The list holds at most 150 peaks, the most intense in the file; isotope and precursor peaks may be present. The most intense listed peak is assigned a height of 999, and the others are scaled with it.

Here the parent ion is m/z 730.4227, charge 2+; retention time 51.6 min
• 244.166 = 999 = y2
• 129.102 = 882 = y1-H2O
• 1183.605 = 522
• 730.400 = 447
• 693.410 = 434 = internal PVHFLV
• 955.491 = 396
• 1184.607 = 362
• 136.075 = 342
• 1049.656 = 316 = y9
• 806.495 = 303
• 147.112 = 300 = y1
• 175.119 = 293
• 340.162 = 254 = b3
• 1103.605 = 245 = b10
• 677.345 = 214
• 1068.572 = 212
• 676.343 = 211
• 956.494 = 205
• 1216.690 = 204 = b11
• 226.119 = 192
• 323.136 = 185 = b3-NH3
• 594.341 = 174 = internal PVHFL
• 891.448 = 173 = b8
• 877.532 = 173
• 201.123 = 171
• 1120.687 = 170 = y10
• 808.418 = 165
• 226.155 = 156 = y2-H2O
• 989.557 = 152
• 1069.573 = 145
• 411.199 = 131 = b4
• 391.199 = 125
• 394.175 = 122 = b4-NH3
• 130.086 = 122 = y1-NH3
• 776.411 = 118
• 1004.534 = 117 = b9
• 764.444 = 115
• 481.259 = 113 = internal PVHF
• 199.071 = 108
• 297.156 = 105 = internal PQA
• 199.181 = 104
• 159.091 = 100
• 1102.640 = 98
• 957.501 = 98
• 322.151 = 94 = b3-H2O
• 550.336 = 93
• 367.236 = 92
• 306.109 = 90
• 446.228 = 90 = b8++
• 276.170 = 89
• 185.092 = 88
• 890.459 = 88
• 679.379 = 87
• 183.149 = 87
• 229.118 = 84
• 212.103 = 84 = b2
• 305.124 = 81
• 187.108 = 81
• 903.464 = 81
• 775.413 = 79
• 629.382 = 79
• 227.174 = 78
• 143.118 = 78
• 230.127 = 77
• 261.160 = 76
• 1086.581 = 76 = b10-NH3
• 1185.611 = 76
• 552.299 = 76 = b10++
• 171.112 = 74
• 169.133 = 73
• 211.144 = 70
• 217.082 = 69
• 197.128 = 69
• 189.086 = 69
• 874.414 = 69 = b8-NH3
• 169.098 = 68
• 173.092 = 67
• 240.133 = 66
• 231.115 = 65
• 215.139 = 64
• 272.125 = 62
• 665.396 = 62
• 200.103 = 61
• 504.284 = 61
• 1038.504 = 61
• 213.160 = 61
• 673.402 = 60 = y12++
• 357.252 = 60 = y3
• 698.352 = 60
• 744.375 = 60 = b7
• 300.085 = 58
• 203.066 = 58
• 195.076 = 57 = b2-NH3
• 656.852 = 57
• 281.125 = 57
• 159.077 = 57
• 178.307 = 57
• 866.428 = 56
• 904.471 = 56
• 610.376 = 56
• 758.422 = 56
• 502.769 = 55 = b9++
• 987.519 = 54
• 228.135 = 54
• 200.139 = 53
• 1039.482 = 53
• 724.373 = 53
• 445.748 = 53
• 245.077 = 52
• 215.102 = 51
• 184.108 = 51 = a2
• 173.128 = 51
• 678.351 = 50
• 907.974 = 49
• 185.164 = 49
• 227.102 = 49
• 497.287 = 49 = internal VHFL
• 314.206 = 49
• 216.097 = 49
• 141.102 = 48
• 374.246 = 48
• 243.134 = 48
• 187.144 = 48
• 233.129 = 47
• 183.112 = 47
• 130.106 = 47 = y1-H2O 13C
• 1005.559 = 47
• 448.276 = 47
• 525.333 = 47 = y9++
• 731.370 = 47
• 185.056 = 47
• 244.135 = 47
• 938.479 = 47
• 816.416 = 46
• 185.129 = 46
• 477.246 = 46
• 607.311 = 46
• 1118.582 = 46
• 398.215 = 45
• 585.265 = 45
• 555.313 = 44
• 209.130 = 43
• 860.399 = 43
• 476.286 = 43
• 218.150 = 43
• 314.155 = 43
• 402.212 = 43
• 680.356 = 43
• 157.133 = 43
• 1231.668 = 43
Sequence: NPQAPVHFLVIPK
P(correct): 0.99
Also possible: none close
Modified residues: none
Chemical formula: C70H110N18O16
Theoretical neutral mass: 1458.8347 Da
Bond coverage: 10 of 12
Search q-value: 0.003
Precursor neutral mass: 1458.831 Da
Specificity: one end was not made by the enzyme

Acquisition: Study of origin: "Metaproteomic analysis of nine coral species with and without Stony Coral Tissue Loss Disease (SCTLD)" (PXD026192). Conditions of this sample: organism: Dichocoenia stokesii; material: coral nubbin (tissue with skeleton). Protease used: trypsin. Acquisition was done on Orbitrap Fusion Lumos.